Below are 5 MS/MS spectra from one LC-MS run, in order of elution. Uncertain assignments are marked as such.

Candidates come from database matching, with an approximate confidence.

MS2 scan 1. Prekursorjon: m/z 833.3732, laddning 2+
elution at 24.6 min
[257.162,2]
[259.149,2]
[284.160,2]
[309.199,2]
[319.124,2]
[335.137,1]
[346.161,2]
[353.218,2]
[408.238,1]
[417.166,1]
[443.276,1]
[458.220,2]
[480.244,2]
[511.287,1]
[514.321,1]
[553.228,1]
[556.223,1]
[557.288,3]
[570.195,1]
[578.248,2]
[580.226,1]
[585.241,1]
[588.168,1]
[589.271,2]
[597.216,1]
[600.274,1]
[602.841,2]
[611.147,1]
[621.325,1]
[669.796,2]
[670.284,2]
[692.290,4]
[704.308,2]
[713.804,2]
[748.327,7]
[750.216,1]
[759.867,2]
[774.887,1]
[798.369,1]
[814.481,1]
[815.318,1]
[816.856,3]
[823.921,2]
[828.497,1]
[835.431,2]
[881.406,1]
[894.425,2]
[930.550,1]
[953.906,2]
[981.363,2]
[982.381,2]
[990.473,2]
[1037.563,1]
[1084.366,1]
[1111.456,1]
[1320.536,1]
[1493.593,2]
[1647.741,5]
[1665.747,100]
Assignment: AVASLDKC(+57.02)ENGWC(+57.02)R (confidence 0.90)
Backbone bonds with an ion: 5 of 13
Taxon: Caulobacter vibrioides
Assigned peaks: {"b6": 557.288, "y4": 578.248, "y5": 692.290, "y12^2+": 748.327, "y7": 981.363, "y10-17": 1320.536, "parent": 1665.747}

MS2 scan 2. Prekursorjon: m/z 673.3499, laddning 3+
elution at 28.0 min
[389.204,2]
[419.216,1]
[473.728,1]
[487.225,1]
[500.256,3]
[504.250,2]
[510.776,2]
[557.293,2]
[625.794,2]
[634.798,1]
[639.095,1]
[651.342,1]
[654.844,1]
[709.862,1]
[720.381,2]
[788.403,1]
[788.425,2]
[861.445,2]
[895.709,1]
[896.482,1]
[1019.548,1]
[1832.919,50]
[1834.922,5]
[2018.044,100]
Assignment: GKPC(+57.02)VILHGGPGGAVNPTMR (confidence 0.90)
Backbone bonds with an ion: 5 of 19
Taxon: Caulobacter vibrioides
Assigned peaks: {"y4-17": 487.225, "y10^2+": 500.256, "b14^2+": 651.342, "internal PC(+57.02)VILH": 720.381, "y7": 788.403, "y16^2+": 788.425, "b10": 1019.548, "y18": 1832.919, "parent": 2018.044}

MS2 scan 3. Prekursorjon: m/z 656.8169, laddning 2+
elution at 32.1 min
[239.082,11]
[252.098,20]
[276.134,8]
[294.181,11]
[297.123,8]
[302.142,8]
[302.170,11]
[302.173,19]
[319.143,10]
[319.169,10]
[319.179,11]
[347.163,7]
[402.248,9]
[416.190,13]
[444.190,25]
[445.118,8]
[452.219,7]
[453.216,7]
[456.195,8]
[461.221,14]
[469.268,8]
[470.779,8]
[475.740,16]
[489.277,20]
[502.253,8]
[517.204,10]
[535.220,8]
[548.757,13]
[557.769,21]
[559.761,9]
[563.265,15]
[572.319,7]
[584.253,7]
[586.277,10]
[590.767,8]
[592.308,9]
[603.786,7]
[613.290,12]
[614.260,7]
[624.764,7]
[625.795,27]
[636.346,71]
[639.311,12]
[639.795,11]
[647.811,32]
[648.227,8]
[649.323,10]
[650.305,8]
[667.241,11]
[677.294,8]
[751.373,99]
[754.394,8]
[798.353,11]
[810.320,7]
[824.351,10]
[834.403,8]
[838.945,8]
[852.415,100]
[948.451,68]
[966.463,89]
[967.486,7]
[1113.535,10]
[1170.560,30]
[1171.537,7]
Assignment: AAGFNTDFSVQR (confidence 0.99)
Backbone bonds with an ion: 8 of 11
Taxon: Caulobacter vibrioides
Assigned peaks: {"internal AGF": 276.134, "internal GFN": 319.143, "y3": 402.248, "b5-17": 444.190, "b5": 461.221, "y4": 489.277, "y9-17^2+": 548.757, "y5": 636.346, "parent-18^2+": 647.811, "b7": 677.294, "y6": 751.373, "b8": 824.351, "y7-18": 834.403, "y7": 852.415, "y8-18": 948.451, "y8": 966.463, "y9": 1113.535, "y10": 1170.560}

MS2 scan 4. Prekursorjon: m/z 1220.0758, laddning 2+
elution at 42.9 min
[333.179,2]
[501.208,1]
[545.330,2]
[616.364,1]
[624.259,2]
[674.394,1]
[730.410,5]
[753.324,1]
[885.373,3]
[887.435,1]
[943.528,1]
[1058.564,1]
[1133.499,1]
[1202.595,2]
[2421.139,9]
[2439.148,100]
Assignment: ASASYGSFNTFTFDGGVGGALVEGK (confidence 0.90)
Backbone bonds with an ion: 9 of 24
Taxon: Caulobacter vibrioides
Assigned peaks: {"y3": 333.179, "y5": 545.330, "y6": 616.364, "b7": 624.259, "y8": 730.410, "b8-18": 753.324, "b9": 885.373, "y11": 943.528, "y12": 1058.564, "b11": 1133.499, "parent": 2439.148}

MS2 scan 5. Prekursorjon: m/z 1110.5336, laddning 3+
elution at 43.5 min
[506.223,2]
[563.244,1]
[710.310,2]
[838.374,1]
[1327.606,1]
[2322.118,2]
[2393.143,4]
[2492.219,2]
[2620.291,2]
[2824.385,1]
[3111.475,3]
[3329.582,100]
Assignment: FATDAGFQVANDALQLHGGYGYLQDYPLER (confidence 0.60)
Assigned peaks: {"b5": 506.223, "b6": 563.244, "b7": 710.310, "b8": 838.374, "y20": 2322.118, "y21": 2393.143, "y22": 2492.219, "y23": 2620.291, "y25": 2824.385, "y28": 3111.475, "parent": 3329.582}

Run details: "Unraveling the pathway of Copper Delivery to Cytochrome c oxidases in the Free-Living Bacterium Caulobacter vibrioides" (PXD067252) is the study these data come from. The sample material stems from Caulobacter vibrioides NA1000. Washed cell pellets lysed by pressure disruption with 0.01% SDS; FASP with DTT/iodoacetamide and overnight trypsin digestion; nanoElute C18 25 cm nano-LC coupled to timsTOF Pro, DDA-PASEF, Mascot search. The protease used was trypsin. Which instrument? timsTOF Pro.